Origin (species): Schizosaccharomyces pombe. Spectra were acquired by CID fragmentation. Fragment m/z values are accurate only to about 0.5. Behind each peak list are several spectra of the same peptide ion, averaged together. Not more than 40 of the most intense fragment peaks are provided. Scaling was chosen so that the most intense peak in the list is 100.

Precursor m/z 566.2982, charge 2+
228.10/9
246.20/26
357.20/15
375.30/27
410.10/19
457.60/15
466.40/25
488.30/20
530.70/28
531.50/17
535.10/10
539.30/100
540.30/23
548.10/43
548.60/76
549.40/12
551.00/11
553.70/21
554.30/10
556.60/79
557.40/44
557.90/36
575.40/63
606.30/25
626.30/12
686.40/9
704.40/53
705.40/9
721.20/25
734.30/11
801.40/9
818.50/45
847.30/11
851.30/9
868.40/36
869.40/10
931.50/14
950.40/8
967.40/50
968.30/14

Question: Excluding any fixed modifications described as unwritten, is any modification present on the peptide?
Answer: No, nothing to report.

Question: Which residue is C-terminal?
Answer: It is lysine (K).

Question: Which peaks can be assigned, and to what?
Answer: 539.30 -> b5-H2O | 575.40 -> y5 | 704.40 -> y6 | 818.50 -> y7 | 868.40 -> b8-H2O | 375.30 -> y3 | 246.20 -> y2 | 466.40 -> y8 2+ | 488.30 -> y4 | 410.10 -> y7 2+ or b4-H2O | 357.20 -> y3-H2O | 931.50 -> y8 | 626.30 -> b6-H2O | 686.40 -> y6-H2O | 705.40 -> y6 13C | 801.40 -> y7-NH3

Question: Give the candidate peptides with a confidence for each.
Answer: {"EALNESLEVK": "confident, 99%"}

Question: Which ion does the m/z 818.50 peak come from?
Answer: The ion y7 gives the peak at m/z 818.50; it corresponds to the last 7 residues (NESLEVK), charge 1+.